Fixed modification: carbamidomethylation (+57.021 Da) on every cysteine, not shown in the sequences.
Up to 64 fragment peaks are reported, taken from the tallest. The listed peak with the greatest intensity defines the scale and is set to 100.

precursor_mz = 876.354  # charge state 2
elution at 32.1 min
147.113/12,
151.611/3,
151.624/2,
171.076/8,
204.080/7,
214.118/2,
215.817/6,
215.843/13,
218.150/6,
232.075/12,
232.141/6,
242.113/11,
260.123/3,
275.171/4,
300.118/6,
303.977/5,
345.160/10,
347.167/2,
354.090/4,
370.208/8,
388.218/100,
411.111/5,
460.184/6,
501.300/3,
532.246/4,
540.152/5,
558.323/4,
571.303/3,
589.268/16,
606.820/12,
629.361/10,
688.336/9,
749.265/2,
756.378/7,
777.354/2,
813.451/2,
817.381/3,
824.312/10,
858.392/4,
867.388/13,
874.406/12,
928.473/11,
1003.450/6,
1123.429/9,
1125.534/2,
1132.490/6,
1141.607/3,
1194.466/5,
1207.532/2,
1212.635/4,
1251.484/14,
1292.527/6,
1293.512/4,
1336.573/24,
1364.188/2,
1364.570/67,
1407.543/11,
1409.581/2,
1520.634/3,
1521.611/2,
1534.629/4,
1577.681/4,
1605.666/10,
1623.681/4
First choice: CALDCEEGEVGGQDGR
Certainty: high
Other contenders: nothing close
Modifications: only the fixed ones | Chemical formula: C66H106N22O30S2 | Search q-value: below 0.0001 | From protein: Tankyrase 1 binding protein 1 (TNKS1BP1, A0A3Q1N4H7) | Taxon: Bos taurus | Order not fixed by the main ion series: C1-A2, G12-Q13, G15-R16
Peak annotations: 204.080 a2, 214.118 internal VGG, 232.075 b2, 232.141 y2, 345.160 b3, 347.167 y3, 460.184 b4, 532.246 y5, 589.268 y6, 688.336 y7, 749.265 b6, 817.381 y8, 874.406 y9, 1003.450 y10, 1132.490 y11, 1292.527 y12, 1407.543 y13, 1520.634 y14

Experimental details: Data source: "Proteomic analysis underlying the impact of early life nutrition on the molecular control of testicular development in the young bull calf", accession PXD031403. The sample was taken from Bos taurus. Conditions of this sample: material: testes parenchyma. Digestion: trypsin. Instrument: Q Exactive (fragmentation by HCD).